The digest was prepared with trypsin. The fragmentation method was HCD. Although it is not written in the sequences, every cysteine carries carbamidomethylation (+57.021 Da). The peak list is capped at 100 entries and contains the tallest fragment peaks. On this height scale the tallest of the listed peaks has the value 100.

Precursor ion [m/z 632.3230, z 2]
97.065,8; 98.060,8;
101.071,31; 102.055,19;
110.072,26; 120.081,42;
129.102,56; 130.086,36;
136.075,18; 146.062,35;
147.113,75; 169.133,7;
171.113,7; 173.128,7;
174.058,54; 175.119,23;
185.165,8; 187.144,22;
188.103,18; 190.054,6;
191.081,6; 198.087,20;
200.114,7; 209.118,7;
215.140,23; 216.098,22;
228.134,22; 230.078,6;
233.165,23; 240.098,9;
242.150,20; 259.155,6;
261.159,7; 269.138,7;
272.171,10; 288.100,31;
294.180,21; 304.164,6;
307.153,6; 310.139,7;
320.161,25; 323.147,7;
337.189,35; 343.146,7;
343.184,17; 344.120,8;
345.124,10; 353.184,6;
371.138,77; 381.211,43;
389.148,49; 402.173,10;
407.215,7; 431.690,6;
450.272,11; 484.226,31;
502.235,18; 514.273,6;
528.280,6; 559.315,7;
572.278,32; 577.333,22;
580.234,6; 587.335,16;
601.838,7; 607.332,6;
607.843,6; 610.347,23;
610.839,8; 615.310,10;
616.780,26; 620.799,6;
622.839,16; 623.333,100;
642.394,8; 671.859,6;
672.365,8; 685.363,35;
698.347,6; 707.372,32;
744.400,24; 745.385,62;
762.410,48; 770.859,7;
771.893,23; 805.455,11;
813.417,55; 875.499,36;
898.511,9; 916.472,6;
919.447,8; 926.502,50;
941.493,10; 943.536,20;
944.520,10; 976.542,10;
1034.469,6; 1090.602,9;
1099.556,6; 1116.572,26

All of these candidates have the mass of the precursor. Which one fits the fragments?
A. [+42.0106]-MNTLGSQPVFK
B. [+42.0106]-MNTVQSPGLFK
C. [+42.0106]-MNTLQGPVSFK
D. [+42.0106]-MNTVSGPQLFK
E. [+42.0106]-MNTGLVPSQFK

C: [+42.0106]-MNTLQGPVSFK. Per candidate, the matched b and y ions number 10 for A, 8 for B, 12 for C, 8 for D and 8 for E.

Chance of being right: 99%
Identified fragments:
ion	m/z
imm(Q)	101.071
imm(F)	120.081
y1-H2O	129.102
y1-NH3	130.086
a1	146.062
y1	147.113
b1	174.058
b2	288.100
y2	294.180
b3-H2O	371.138
y3	381.211
b3	389.148
b4-H2O	484.226
b4	502.235
y5-H2O	559.315
y5	577.333
y7-H2O	744.400
y7-NH3	745.385
y7	762.410
y8	875.499
y9	976.542
y10	1090.602